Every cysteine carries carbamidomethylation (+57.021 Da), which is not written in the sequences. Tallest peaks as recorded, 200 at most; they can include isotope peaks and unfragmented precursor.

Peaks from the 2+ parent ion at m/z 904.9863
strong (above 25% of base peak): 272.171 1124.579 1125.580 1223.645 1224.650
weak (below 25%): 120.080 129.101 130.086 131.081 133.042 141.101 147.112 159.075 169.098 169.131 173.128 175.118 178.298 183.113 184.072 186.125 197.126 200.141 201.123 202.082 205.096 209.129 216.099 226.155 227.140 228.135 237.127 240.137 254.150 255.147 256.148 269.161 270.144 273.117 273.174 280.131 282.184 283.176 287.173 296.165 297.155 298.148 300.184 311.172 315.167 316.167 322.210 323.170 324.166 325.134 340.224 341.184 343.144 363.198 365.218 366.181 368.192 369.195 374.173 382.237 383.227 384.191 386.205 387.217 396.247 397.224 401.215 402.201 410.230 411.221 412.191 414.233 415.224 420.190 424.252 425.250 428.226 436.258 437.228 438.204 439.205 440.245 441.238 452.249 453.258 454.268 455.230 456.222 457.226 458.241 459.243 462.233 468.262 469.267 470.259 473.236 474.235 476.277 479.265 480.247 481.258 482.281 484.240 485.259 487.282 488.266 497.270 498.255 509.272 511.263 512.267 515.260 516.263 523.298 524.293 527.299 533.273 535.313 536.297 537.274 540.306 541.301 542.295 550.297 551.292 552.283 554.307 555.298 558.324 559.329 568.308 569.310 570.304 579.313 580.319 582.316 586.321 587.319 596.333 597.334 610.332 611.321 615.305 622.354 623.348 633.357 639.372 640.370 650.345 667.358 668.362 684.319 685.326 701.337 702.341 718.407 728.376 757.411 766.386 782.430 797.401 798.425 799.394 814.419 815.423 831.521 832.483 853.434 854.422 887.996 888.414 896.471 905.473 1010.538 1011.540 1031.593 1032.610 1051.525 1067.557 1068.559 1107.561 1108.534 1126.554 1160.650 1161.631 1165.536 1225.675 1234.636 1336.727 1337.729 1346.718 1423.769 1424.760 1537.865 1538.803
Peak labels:
131.08: a2
159.08: b2
175.12: y1
254.15: b3-H2O
255.15: y2-NH3
272.17: y2
273.17: y2 13C
297.16: SLN-H2O internal
311.17: VGGP internal
315.17: SLN internal
316.17: SLN internal 13C
368.19: b4-H2O
384.19: y3-NH3
386.21: b4
401.22: y3
414.23: NSLV internal
455.23: b5-H2O
458.24: y4
459.24: y4 13C
473.24: b5
497.27: y9-NH3^2
515.26: y5
516.26: y5 13C
558.32: a6
559.33: a6 13C
568.31: b6-H2O
586.32: b6
587.32: b6 13C
610.33: PVIWGG internal
668.36: b7-NH3
684.32: y6-NH3
685.33: y6-NH3 13C
701.34: y6
702.34: y6 13C
797.40: y7-NH3
814.42: y7
815.42: y7 13C
896.47: b10
1010.54: y9
1011.54: y9 13C
1067.56: y10
1107.56: y11-NH3
1124.58: y11
1223.65: y12
1336.73: y13
1423.77: y14
Candidate peptides:
#1 ASLNSLVGGPVIWGGEPR | 99%
Chemical formula: C81H129N23O24
Theoretical neutral mass: 1807.9581 Da
Error: -0.0 ppm
Share of listed intensity explained: 41%
Cleavages seen: 15 of 17
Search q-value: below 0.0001
Order not fixed by the main ion series: A1-S2, L3-N4

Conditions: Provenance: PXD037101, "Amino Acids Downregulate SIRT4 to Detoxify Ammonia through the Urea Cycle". The sample derives from Mus musculus. The sample: material: liver; extract: carbamyl-lysine peptide immunoenrichment. Protease: trypsin. These are HCD spectra acquired on Orbitrap Fusion Lumos.